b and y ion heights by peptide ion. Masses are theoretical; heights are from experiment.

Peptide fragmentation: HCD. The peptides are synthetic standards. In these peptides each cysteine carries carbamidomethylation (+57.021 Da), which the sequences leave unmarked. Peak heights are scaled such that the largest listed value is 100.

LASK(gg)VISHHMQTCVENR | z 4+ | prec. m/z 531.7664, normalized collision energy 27
175.119 4 y1+
185.128 24 b2+
259.140 4 y4++
289.162 22 y2+
339.155 5 y5++
389.679 5 y6++
418.204 65 y3+
449.571 9 b11+++
483.254 9 b12+++
504.566 3 y12+++
517.273 61 y4+
544.304 7 b9++
587.758 8 y9++
609.824 9 b10++
613.367 12 b5+
618.302 11 y14+++
647.312 92 y15+++
656.288 9 y10++
670.991 100 y16+++
673.854 23 b11++
677.304 28 y5+
699.804 34 y11++
724.377 21 b12++
756.346 23 y12++
778.351 19 y6+
804.393 17 b13++
805.880 17 y13++
853.927 5 b14++
906.410 5 y7+
1037.450 3 y8+
1174.509 3 y9+

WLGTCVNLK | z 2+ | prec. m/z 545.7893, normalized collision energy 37
147.113 21 y1+
260.197 15 y2+
300.171 13 b2+
317.173 1 y5++
374.240 51 y3+
458.240 3 b4+
473.308 20 y4+
633.339 20 y5+
734.387 19 y6+
791.408 100 y7+
904.492 38 y8+

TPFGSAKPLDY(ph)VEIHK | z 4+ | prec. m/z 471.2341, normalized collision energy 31
147.113 35 y1+
199.108 27 b2+
199.132 8 y3++
284.172 46 y2+
346.176 4 b3+
397.256 30 y3+
398.525 63 y9+++
403.198 5 b4+
434.702 5 y6++
492.215 16 y7++
493.913 11 y12+++
512.920 22 y13+++
526.298 34 y4+
548.757 18 y8++
561.943 13 y14+++
594.294 22 y15+++
597.284 100 y9++
625.367 13 y5+
629.281 4 b11++
661.331 11 y10++
689.362 4 b7+
696.850 13 y11++
740.366 20 y12++
768.877 70 y13++
842.411 21 y14++
868.396 17 y6+
983.423 23 y7+
1096.507 11 y8+
1193.560 49 y9+

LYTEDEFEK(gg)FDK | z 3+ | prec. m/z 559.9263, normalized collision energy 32
147.113 30 y1+
262.140 31 y2+
277.155 40 b2+
378.202 8 b3+
409.208 55 y3+
464.232 8 y6++
507.245 6 b4+
622.272 9 b5+
651.346 71 y4+
701.312 13 y10++
780.389 79 y5+
782.844 8 y11++
927.457 71 y6+
1056.500 37 y7+
1171.527 100 y8+
1300.569 30 y9+
1401.617 9 y10+

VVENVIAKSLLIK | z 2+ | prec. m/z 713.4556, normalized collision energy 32
147.113 46 y1+
199.144 77 b2+
260.197 33 y2+
328.187 18 b3+
373.281 12 y3+
442.230 55 b4+
443.310 7 y8++
486.365 7 y4+
492.844 7 y9++
541.298 35 b5+
549.866 17 y10++
573.397 23 y5+
614.387 54 y11++
654.382 9 b6+
663.921 28 y12++
701.492 26 y6+
725.419 4 b7+
772.529 74 y7+
885.613 100 y8+
940.546 5 b9+
984.682 25 y9+
1053.630 9 b10+
1098.724 24 y10+
1166.714 13 b11+
1227.767 51 y11+

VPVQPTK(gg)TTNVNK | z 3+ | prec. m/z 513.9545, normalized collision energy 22
147.113 8 y1+
197.128 17 b2+
261.156 14 y2+
296.197 8 b3+
338.685 5 y6++
360.224 6 y3+
424.255 34 b4+
432.751 22 b7++
459.754 12 y7++
474.267 25 y4+
483.274 18 b8++
510.278 5 y8++
533.798 5 b9++
558.804 54 y9++
575.315 40 y5+
590.820 6 b10++
622.356 12 b6+
622.833 12 y10++
640.354 11 b11++
672.367 37 y11++
676.362 68 y6+
697.375 8 b12++
720.894 100 y12++
864.494 2 b7+
918.500 5 y7+
1116.601 9 y9+